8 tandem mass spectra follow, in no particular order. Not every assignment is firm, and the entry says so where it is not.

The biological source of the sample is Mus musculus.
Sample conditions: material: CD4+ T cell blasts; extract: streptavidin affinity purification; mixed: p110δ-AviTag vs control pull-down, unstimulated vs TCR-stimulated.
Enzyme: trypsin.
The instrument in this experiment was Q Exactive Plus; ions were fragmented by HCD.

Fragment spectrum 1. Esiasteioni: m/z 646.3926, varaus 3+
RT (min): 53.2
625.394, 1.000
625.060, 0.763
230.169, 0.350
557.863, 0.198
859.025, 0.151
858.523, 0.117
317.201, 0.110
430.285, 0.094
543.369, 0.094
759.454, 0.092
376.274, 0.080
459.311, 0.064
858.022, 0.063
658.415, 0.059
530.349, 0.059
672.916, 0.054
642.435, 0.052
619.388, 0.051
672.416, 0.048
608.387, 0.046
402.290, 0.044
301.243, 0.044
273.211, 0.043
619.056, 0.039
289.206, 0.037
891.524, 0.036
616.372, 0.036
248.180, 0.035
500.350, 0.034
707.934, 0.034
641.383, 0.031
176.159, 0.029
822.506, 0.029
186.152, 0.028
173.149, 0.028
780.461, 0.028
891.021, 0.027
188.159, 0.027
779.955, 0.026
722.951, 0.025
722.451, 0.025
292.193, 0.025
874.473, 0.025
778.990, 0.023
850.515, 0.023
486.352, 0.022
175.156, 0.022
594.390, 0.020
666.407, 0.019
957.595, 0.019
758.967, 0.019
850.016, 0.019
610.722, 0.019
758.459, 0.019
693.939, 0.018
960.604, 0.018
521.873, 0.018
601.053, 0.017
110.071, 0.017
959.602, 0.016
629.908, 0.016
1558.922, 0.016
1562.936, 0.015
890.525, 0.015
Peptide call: [TMT6plex]-SILVK[TMT6plex]DTQAM[Oxidation]K[TMT6plex]
Reliability: secure
Modifications: a TMT 6/10/11-plex tag on the N-terminus, a TMT 6/10/11-plex tag on K5, oxidation on M10 and a TMT 6/10/11-plex tag on K11
Formula: C77[13C]12H156N17[15N]3O24S
Error: -3.9 ppm
Residues the ladder does not order: none
Matched peaks:
625.394, 1.000 = p-CH4SO+++ isotope
625.060, 0.763 = p-CH4SO+++
230.169, 0.350 = cleaved tag
557.863, 0.198 = b6++
859.025, 0.151 = ?
858.523, 0.117 = ?
317.201, 0.110 = b1
430.285, 0.094 = b2
543.369, 0.094 = b3
759.454, 0.092 = y5-CH4SO
376.274, 0.080 = y1
459.311, 0.064 = y2-CH4SO
858.022, 0.063 = ?
658.415, 0.059 = ?
530.349, 0.059 = y3-CH4SO
672.916, 0.054 = b8++ isotope
642.435, 0.052 = b4
619.388, 0.051 = ?
672.416, 0.048 = b8++
608.387, 0.046 = b7++
402.290, 0.044 = a2
301.243, 0.044 = ?
273.211, 0.043 = ?
619.056, 0.039 = ?
289.206, 0.037 = a1
891.524, 0.036 = ?
616.372, 0.036 = ?
248.180, 0.035 = ?
500.350, 0.034 = b5++
707.934, 0.034 = b9++
641.383, 0.031 = ?
176.159, 0.029 = ?
822.506, 0.029 = ?
186.152, 0.028 = ?
173.149, 0.028 = ?
780.461, 0.028 = ?
891.021, 0.027 = ?
188.159, 0.027 = ?
779.955, 0.026 = ?
722.951, 0.025 = ?
722.451, 0.025 = ?
292.193, 0.025 = ?
874.473, 0.025 = ?
778.990, 0.023 = ?
850.515, 0.023 = ?
486.352, 0.022 = ?
175.156, 0.022 = ?
594.390, 0.020 = ?
666.407, 0.019 = ?
957.595, 0.019 = ?
758.967, 0.019 = ?
850.016, 0.019 = ?
610.722, 0.019 = ?
758.459, 0.019 = ?
693.939, 0.018 = ?
960.604, 0.018 = ?
521.873, 0.018 = ?
601.053, 0.017 = ?
110.071, 0.017 = ?
959.602, 0.016 = ?
629.908, 0.016 = ?
1558.922, 0.016 = ?
1562.936, 0.015 = ?
890.525, 0.015 = ?

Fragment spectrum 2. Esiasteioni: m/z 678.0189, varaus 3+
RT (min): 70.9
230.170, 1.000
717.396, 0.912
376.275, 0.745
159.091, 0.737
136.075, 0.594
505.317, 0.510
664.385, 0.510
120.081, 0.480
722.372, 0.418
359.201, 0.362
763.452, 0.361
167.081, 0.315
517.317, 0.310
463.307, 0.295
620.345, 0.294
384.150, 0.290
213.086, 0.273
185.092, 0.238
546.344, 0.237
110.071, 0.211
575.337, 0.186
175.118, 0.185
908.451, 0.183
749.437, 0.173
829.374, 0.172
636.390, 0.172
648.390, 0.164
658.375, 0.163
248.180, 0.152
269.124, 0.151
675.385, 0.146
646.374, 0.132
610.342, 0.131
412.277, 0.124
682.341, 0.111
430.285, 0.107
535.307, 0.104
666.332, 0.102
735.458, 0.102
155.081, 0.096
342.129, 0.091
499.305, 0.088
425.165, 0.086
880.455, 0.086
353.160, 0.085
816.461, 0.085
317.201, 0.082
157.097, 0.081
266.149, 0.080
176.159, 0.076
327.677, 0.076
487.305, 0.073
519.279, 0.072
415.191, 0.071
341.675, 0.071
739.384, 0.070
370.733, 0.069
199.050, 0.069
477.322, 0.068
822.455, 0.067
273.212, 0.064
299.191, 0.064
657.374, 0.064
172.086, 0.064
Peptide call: [TMT6plex]-SLSFVPGNDFEM[Oxidation]SK[TMT6plex]
Reliability: secure
Modifications: a TMT 6/10/11-plex tag on the N-terminus, oxidation on M12 and a TMT 6/10/11-plex tag on K14
Formula: C85[13C]8H144N18[15N]2O28S
Error: -2.0 ppm
Protein: AT-rich interactive domain-containing protein 1A (Arid1a, A2BH40)
Residues the ladder does not order: P6-F10
Matched peaks:
230.170, 1.000 = cleaved tag
717.396, 0.912 = ?
376.275, 0.745 = y1
159.091, 0.737 = ?
136.075, 0.594 = ?
505.317, 0.510 = ?
664.385, 0.510 = b4
120.081, 0.480 = F immonium
722.372, 0.418 = ?
359.201, 0.362 = ?
763.452, 0.361 = b5
167.081, 0.315 = ?
517.317, 0.310 = b3
463.307, 0.295 = y2
620.345, 0.294 = ?
384.150, 0.290 = int(PGND)
213.086, 0.273 = ?
185.092, 0.238 = ?
546.344, 0.237 = y3-CH4SO
110.071, 0.211 = ?
575.337, 0.186 = ?
175.118, 0.185 = ?
908.451, 0.183 = ?
749.437, 0.173 = ?
829.374, 0.172 = ?
636.390, 0.172 = a4
648.390, 0.164 = ?
658.375, 0.163 = ?
248.180, 0.152 = ?
269.124, 0.151 = int(PGN)
675.385, 0.146 = y4-CH4SO
646.374, 0.132 = b4-H2O
610.342, 0.131 = y3
412.277, 0.124 = b2-H2O
682.341, 0.111 = ?
430.285, 0.107 = b2
535.307, 0.104 = ?
666.332, 0.102 = ?
735.458, 0.102 = a5
155.081, 0.096 = ?
342.129, 0.091 = ?
499.305, 0.088 = b3-H2O
425.165, 0.086 = ?
880.455, 0.086 = ?
353.160, 0.085 = ?
816.461, 0.085 = ?
317.201, 0.082 = b1
157.097, 0.081 = ?
266.149, 0.080 = ?
176.159, 0.076 = ?
327.677, 0.076 = ?
487.305, 0.073 = ?
519.279, 0.072 = ?
415.191, 0.071 = ?
341.675, 0.071 = ?
739.384, 0.070 = y4
370.733, 0.069 = ?
199.050, 0.069 = ?
477.322, 0.068 = ?
822.455, 0.067 = y5-CH4SO
273.212, 0.064 = ?
299.191, 0.064 = ?
657.374, 0.064 = ?
172.086, 0.064 = ?

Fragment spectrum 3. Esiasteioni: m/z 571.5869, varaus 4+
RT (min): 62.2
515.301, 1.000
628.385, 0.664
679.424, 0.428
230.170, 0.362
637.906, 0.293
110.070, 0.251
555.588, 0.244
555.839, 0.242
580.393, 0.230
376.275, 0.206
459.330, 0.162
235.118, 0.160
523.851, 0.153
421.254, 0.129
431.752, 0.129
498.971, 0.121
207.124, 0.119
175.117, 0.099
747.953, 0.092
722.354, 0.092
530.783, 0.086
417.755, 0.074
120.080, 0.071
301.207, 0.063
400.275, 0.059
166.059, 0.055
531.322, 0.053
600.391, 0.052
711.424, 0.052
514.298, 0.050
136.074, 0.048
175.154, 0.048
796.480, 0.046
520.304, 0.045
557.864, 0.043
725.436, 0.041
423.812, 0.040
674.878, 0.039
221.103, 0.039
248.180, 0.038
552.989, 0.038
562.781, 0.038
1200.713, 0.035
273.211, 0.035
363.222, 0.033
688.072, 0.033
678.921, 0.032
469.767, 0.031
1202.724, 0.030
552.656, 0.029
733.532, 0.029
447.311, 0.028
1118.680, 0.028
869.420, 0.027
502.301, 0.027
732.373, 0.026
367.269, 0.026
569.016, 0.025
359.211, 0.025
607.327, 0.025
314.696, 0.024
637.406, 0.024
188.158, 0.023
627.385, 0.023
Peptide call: [TMT6plex]-AVDIPHM[Oxidation]DIEALK[TMT6plex]K[TMT6plex]
Reliability: secure
Modifications: a TMT 6/10/11-plex tag on the N-terminus, oxidation on M7, a TMT 6/10/11-plex tag on K13 and a TMT 6/10/11-plex tag on K14
Formula: C94[13C]12H178N21[15N]3O28S
Error: -4.0 ppm
Protein: Large ribosomal subunit protein uL1 (Rpl10a, P53026)
Residues the ladder does not order: none
Matched peaks:
515.301, 1.000 = b3
628.385, 0.664 = b4
679.424, 0.428 = y8-CH4SO++
230.170, 0.362 = cleaved tag
637.906, 0.293 = y7++
110.070, 0.251 = H immonium
555.588, 0.244 = p-CH4SO++++
555.839, 0.242 = p-CH4SO++++ isotope
580.393, 0.230 = y6++
376.275, 0.206 = y1
459.330, 0.162 = y4++
235.118, 0.160 = int(PH)
523.851, 0.153 = y5++
421.254, 0.129 = ?
431.752, 0.129 = b6++
498.971, 0.121 = ?
207.124, 0.119 = int(PH-CO)
175.117, 0.099 = ?
747.953, 0.092 = ?
722.354, 0.092 = ?
530.783, 0.086 = ?
417.755, 0.074 = ?
120.080, 0.071 = ?
301.207, 0.063 = b1
400.275, 0.059 = b2
166.059, 0.055 = ?
531.322, 0.053 = ?
600.391, 0.052 = a4
711.424, 0.052 = y8++
514.298, 0.050 = ?
136.074, 0.048 = ?
175.154, 0.048 = ?
796.480, 0.046 = ?
520.304, 0.045 = y9+++
557.864, 0.043 = ?
725.436, 0.041 = b5
423.812, 0.040 = y3++
674.878, 0.039 = ?
221.103, 0.039 = ?
248.180, 0.038 = ?
552.989, 0.038 = y10+++ isotope
562.781, 0.038 = b8++
1200.713, 0.035 = ?
273.211, 0.035 = a1
363.222, 0.033 = ?
688.072, 0.033 = ?
678.921, 0.032 = ?
469.767, 0.031 = ?
1202.724, 0.030 = ?
552.656, 0.029 = y10+++
733.532, 0.029 = y2
447.311, 0.028 = ?
1118.680, 0.028 = ?
869.420, 0.027 = ?
502.301, 0.027 = ?
732.373, 0.026 = ?
367.269, 0.026 = y2++
569.016, 0.025 = ?
359.211, 0.025 = ?
607.327, 0.025 = ?
314.696, 0.024 = ?
637.406, 0.024 = ?
188.158, 0.023 = ?
627.385, 0.023 = ?

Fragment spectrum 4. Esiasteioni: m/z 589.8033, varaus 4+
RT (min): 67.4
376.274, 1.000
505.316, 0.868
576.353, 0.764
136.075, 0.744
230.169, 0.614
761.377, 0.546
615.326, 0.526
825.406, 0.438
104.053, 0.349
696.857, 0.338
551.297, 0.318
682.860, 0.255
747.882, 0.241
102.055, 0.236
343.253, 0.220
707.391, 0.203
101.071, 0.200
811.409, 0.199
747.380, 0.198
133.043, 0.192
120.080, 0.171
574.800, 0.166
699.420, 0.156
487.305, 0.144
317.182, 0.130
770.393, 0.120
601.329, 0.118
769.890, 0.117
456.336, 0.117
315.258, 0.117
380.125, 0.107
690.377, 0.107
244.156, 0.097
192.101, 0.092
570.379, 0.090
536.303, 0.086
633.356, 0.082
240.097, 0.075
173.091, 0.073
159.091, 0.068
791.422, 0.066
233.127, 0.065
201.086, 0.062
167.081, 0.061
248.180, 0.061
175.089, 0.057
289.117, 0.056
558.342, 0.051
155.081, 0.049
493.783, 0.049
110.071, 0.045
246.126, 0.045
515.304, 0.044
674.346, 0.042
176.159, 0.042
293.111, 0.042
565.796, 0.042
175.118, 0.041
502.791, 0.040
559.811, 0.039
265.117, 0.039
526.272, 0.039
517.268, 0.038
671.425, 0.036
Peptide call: [TMT6plex]-ILNEMRDQYEQMAEK[TMT6plex]
Reliability: secure
Modifications: a TMT 6/10/11-plex tag on the N-terminus and a TMT 6/10/11-plex tag on K15
Formula: C95[13C]8H168N24[15N]2O32S2
Error: -5.4 ppm
Residues the ladder does not order: M5-R6
Matched peaks:
376.274, 1.000 = y1
505.316, 0.868 = y2
576.353, 0.764 = y3
136.075, 0.744 = Y immonium
230.169, 0.614 = cleaved tag
761.377, 0.546 = b10++
615.326, 0.526 = b8++
825.406, 0.438 = b11++
104.053, 0.349 = M immonium
696.857, 0.338 = b9++
551.297, 0.318 = b7++
682.860, 0.255 = ?
747.882, 0.241 = ?
102.055, 0.236 = E immonium
343.253, 0.220 = b1
707.391, 0.203 = y4
101.071, 0.200 = Q immonium
811.409, 0.199 = ?
747.380, 0.198 = ?
133.043, 0.192 = ?
120.080, 0.171 = ?
574.800, 0.166 = ?
699.420, 0.156 = b4
487.305, 0.144 = y2-H2O
317.182, 0.130 = ?
770.393, 0.120 = ?
601.329, 0.118 = ?
769.890, 0.117 = ?
456.336, 0.117 = b2
315.258, 0.117 = a1
380.125, 0.107 = ?
690.377, 0.107 = ?
244.156, 0.097 = y2-H2O++
192.101, 0.092 = ?
570.379, 0.090 = b3
536.303, 0.086 = ?
633.356, 0.082 = ?
240.097, 0.075 = ?
173.091, 0.073 = int(AE-CO)
159.091, 0.068 = ?
791.422, 0.066 = ?
233.127, 0.065 = ?
201.086, 0.062 = int(AE)
167.081, 0.061 = ?
248.180, 0.061 = ?
175.089, 0.057 = ?
289.117, 0.056 = ?
558.342, 0.051 = y3-H2O
155.081, 0.049 = ?
493.783, 0.049 = b6++
110.071, 0.045 = ?
246.126, 0.045 = ?
515.304, 0.044 = ?
674.346, 0.042 = ?
176.159, 0.042 = ?
293.111, 0.042 = int(YE)
565.796, 0.042 = ?
175.118, 0.041 = ?
502.791, 0.040 = ?
559.811, 0.039 = ?
265.117, 0.039 = int(YE-CO)
526.272, 0.039 = ?
517.268, 0.038 = ?
671.425, 0.036 = a4

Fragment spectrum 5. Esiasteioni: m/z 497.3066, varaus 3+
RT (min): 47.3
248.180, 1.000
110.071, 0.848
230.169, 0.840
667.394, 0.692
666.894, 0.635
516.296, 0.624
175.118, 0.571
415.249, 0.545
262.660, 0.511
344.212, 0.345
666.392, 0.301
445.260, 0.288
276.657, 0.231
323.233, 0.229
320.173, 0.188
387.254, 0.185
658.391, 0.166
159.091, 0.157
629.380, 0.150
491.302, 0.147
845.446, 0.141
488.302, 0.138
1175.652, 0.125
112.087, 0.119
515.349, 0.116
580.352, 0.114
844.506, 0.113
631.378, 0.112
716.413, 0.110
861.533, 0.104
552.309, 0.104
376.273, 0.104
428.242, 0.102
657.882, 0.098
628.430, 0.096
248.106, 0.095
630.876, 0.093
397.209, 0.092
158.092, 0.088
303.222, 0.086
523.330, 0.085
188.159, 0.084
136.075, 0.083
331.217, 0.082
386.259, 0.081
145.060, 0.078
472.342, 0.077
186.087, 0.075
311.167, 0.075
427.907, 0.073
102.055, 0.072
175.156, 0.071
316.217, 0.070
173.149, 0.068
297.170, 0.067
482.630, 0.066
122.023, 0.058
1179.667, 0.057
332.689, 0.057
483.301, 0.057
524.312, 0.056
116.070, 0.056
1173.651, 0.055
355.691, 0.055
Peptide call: [TMT6plex]-TNAISEIK[TMT6plex]R
Reliability: secure
Modifications: a TMT 6/10/11-plex tag on the N-terminus and a TMT 6/10/11-plex tag on K8
Formula: C59[13C]8H118N16[15N]2O19
Error: -3.4 ppm
Protein: Drebrin-like protein (Dbnl, Q62418)
Residues the ladder does not order: I7-K8
Matched peaks:
248.180, 1.000 = ?
110.071, 0.848 = ?
230.169, 0.840 = cleaved tag
667.394, 0.692 = ?
666.894, 0.635 = ?
516.296, 0.624 = b3
175.118, 0.571 = y1
415.249, 0.545 = ?
262.660, 0.511 = ?
344.212, 0.345 = ?
666.392, 0.301 = ?
445.260, 0.288 = b2
276.657, 0.231 = ?
323.233, 0.229 = y3++
320.173, 0.188 = ?
387.254, 0.185 = ?
658.391, 0.166 = ?
159.091, 0.157 = ?
629.380, 0.150 = b4
491.302, 0.147 = p-H2O+++
845.446, 0.141 = ?
488.302, 0.138 = a3
1175.652, 0.125 = ?
112.087, 0.119 = R-NH3 immonium
515.349, 0.116 = y2-NH3
580.352, 0.114 = y8++
844.506, 0.113 = y5-NH3
631.378, 0.112 = ?
716.413, 0.110 = b5
861.533, 0.104 = y5
552.309, 0.104 = ?
376.273, 0.104 = ?
428.242, 0.102 = ?
657.882, 0.098 = ?
628.430, 0.096 = y3-NH3
248.106, 0.095 = ?
630.876, 0.093 = ?
397.209, 0.092 = ?
158.092, 0.088 = y1-NH3
303.222, 0.086 = a1
523.330, 0.085 = y7++
188.159, 0.084 = ?
136.075, 0.083 = ?
331.217, 0.082 = b1
386.259, 0.081 = ?
145.060, 0.078 = ?
472.342, 0.077 = ?
186.087, 0.075 = ?
311.167, 0.075 = ?
427.907, 0.073 = ?
102.055, 0.072 = E immonium
175.156, 0.071 = ?
316.217, 0.070 = ?
173.149, 0.068 = ?
297.170, 0.067 = ?
482.630, 0.066 = ?
122.023, 0.058 = ?
1179.667, 0.057 = ?
332.689, 0.057 = ?
483.301, 0.057 = ?
524.312, 0.056 = ?
116.070, 0.056 = ?
1173.651, 0.055 = ?
355.691, 0.055 = ?

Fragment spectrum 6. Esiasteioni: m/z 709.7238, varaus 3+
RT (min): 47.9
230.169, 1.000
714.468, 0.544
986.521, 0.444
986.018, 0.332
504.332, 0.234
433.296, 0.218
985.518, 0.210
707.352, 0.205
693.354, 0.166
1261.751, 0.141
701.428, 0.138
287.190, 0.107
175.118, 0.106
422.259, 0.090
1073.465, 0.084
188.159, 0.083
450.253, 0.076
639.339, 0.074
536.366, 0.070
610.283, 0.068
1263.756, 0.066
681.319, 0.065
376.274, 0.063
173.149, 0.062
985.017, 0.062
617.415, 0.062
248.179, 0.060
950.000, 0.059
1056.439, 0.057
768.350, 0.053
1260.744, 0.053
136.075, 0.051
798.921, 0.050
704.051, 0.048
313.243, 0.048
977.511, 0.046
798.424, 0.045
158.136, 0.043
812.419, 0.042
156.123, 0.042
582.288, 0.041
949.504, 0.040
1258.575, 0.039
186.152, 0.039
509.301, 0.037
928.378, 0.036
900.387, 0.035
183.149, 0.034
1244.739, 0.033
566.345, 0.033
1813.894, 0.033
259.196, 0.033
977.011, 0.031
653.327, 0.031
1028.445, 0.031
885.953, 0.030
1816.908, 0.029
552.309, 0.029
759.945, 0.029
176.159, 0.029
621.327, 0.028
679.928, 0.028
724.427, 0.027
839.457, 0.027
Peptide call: [TMT6plex]-GYC[Carbamidomethyl]ASC[Carbamidomethyl]QK[TMT6plex]PIAGK[TMT6plex]
Reliability: secure
Modifications: a TMT 6/10/11-plex tag on the N-terminus, carbamidomethylation on C3, carbamidomethylation on C6, a TMT 6/10/11-plex tag on K8 and a TMT 6/10/11-plex tag on K13
Formula: C84[13C]12H158N21[15N]3O25S2
Error: -4.2 ppm
Protein: Leupaxin (Lpxn, Q99N69)
Residues the ladder does not order: none
Matched peaks:
230.169, 1.000 = cleaved tag
714.468, 0.544 = y5
986.521, 0.444 = ?
986.018, 0.332 = ?
504.332, 0.234 = y3
433.296, 0.218 = y2
985.518, 0.210 = ?
707.352, 0.205 = b8++
693.354, 0.166 = ?
1261.751, 0.141 = ?
701.428, 0.138 = ?
287.190, 0.107 = b1
175.118, 0.106 = ?
422.259, 0.090 = a2
1073.465, 0.084 = ?
188.159, 0.083 = ?
450.253, 0.076 = b2
639.339, 0.074 = ?
536.366, 0.070 = y6++
610.283, 0.068 = b3
1263.756, 0.066 = ?
681.319, 0.065 = b4
376.274, 0.063 = y1
173.149, 0.062 = ?
985.017, 0.062 = ?
617.415, 0.062 = y4
248.179, 0.060 = ?
950.000, 0.059 = ?
1056.439, 0.057 = b7
768.350, 0.053 = b5
1260.744, 0.053 = ?
136.075, 0.051 = Y immonium
798.921, 0.050 = ?
704.051, 0.048 = p-NH3+++
313.243, 0.048 = ?
977.511, 0.046 = ?
798.424, 0.045 = ?
158.136, 0.043 = ?
812.419, 0.042 = b10++
156.123, 0.042 = ?
582.288, 0.041 = a3
949.504, 0.040 = ?
1258.575, 0.039 = ?
186.152, 0.039 = ?
509.301, 0.037 = ?
928.378, 0.036 = b6
900.387, 0.035 = a6
183.149, 0.034 = ?
1244.739, 0.033 = ?
566.345, 0.033 = ?
1813.894, 0.033 = ?
259.196, 0.033 = a1
977.011, 0.031 = ?
653.327, 0.031 = a4
1028.445, 0.031 = a7
885.953, 0.030 = ?
1816.908, 0.029 = ?
552.309, 0.029 = ?
759.945, 0.029 = ?
176.159, 0.029 = ?
621.327, 0.028 = ?
679.928, 0.028 = ?
724.427, 0.027 = ?
839.457, 0.027 = y11++

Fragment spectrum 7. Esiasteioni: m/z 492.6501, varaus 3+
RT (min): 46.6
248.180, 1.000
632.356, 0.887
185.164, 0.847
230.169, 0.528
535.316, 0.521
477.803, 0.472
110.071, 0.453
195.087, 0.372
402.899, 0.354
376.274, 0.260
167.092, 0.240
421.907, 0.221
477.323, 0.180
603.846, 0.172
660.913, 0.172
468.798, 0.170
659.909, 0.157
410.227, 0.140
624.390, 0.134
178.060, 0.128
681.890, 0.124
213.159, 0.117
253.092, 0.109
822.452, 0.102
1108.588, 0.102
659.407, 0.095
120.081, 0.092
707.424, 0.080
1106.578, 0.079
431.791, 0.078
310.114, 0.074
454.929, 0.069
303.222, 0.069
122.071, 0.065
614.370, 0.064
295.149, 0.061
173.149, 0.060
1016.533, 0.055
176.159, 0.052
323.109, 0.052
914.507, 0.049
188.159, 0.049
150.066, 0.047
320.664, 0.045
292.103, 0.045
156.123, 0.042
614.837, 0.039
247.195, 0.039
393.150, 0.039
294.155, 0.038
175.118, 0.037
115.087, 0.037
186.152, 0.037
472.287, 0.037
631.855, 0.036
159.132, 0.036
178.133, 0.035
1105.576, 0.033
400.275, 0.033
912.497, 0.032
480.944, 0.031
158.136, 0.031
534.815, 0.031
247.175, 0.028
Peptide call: [TMT6plex]-GLVDK[TMT6plex]EK[TMT6plex]
Reliability: favoured
Matched peaks:
248.180, 1.000 = ?
632.356, 0.887 = ?
185.164, 0.847 = ?
230.169, 0.528 = cleaved tag
535.316, 0.521 = ?
477.803, 0.472 = b5-NH3++
110.071, 0.453 = ?
195.087, 0.372 = ?
402.899, 0.354 = ?
376.274, 0.260 = y1
167.092, 0.240 = ?
421.907, 0.221 = ?
477.323, 0.180 = ?
603.846, 0.172 = ?
660.913, 0.172 = ?
468.798, 0.170 = ?
659.909, 0.157 = ?
410.227, 0.140 = ?
624.390, 0.134 = ?
178.060, 0.128 = ?
681.890, 0.124 = ?
213.159, 0.117 = ?
253.092, 0.109 = ?
822.452, 0.102 = ?
1108.588, 0.102 = ?
659.407, 0.095 = ?
120.081, 0.092 = ?
707.424, 0.080 = ?
1106.578, 0.079 = ?
431.791, 0.078 = y3++
310.114, 0.074 = ?
454.929, 0.069 = ?
303.222, 0.069 = ?
122.071, 0.065 = ?
614.370, 0.064 = b4
295.149, 0.061 = ?
173.149, 0.060 = ?
1016.533, 0.055 = ?
176.159, 0.052 = ?
323.109, 0.052 = ?
914.507, 0.049 = ?
188.159, 0.049 = ?
150.066, 0.047 = ?
320.664, 0.045 = ?
292.103, 0.045 = ?
156.123, 0.042 = ?
614.837, 0.039 = ?
247.195, 0.039 = ?
393.150, 0.039 = ?
294.155, 0.038 = ?
175.118, 0.037 = ?
115.087, 0.037 = ?
186.152, 0.037 = ?
472.287, 0.037 = ?
631.855, 0.036 = ?
159.132, 0.036 = ?
178.133, 0.035 = ?
1105.576, 0.033 = ?
400.275, 0.033 = b2
912.497, 0.032 = ?
480.944, 0.031 = ?
158.136, 0.031 = ?
534.815, 0.031 = ?
247.175, 0.028 = ?

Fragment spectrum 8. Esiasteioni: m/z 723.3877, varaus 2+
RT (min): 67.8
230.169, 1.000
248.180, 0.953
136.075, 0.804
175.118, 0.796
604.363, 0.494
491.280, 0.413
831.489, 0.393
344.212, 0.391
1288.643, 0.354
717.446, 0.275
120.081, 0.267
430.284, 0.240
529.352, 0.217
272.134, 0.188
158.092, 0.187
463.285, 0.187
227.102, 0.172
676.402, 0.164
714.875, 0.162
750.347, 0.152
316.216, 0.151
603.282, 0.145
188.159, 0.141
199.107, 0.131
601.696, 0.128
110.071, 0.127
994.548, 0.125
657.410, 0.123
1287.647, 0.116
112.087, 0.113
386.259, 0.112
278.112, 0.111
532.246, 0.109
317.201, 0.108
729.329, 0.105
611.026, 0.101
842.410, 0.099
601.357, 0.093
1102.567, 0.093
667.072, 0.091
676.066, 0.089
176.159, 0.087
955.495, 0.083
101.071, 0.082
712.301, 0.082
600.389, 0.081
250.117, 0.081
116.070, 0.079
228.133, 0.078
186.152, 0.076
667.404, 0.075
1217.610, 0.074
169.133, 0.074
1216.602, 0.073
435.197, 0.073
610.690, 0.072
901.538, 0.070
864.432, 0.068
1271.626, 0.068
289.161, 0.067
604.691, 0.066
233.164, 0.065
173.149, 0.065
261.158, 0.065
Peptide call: [TMT6plex]-NFLINYYNR
Reliability: secure
Modifications: a TMT 6/10/11-plex tag on the N-terminus
Formula: C65[13C]4H101N16[15N]O17
Error: -4.0 ppm
Protein: Sorting nexin-5 (Snx5, Q9D8U8)
Residues the ladder does not order: none
Matched peaks:
230.169, 1.000 = cleaved tag
248.180, 0.953 = ?
136.075, 0.804 = Y immonium
175.118, 0.796 = y1
604.363, 0.494 = b3
491.280, 0.413 = b2
831.489, 0.393 = b5
344.212, 0.391 = b1
1288.643, 0.354 = ?
717.446, 0.275 = b4
120.081, 0.267 = F immonium
430.284, 0.240 = ?
529.352, 0.217 = ?
272.134, 0.188 = y2-NH3
158.092, 0.187 = y1-NH3
463.285, 0.187 = a2
227.102, 0.172 = ?
676.402, 0.164 = ?
714.875, 0.162 = p-NH3++
750.347, 0.152 = ?
316.216, 0.151 = a1
603.282, 0.145 = ?
188.159, 0.141 = ?
199.107, 0.131 = ?
601.696, 0.128 = ?
110.071, 0.127 = ?
994.548, 0.125 = b6
657.410, 0.123 = ?
1287.647, 0.116 = ?
112.087, 0.113 = R-NH3 immonium
386.259, 0.112 = ?
278.112, 0.111 = int(NY)
532.246, 0.109 = ?
317.201, 0.108 = ?
729.329, 0.105 = y5
611.026, 0.101 = ?
842.410, 0.099 = y6
601.357, 0.093 = ?
1102.567, 0.093 = y8
667.072, 0.091 = ?
676.066, 0.089 = ?
176.159, 0.087 = ?
955.495, 0.083 = y7
101.071, 0.082 = ?
712.301, 0.082 = y5-NH3
600.389, 0.081 = ?
250.117, 0.081 = int(NY-CO)
116.070, 0.079 = ?
228.133, 0.078 = int(IN)
186.152, 0.076 = ?
667.404, 0.075 = ?
1217.610, 0.074 = ?
169.133, 0.074 = ?
1216.602, 0.073 = ?
435.197, 0.073 = y3-NH3
610.690, 0.072 = ?
901.538, 0.070 = ?
864.432, 0.068 = ?
1271.626, 0.068 = ?
289.161, 0.067 = y2
604.691, 0.066 = ?
233.164, 0.065 = int(FL-CO)
173.149, 0.065 = ?
261.158, 0.065 = int(FL)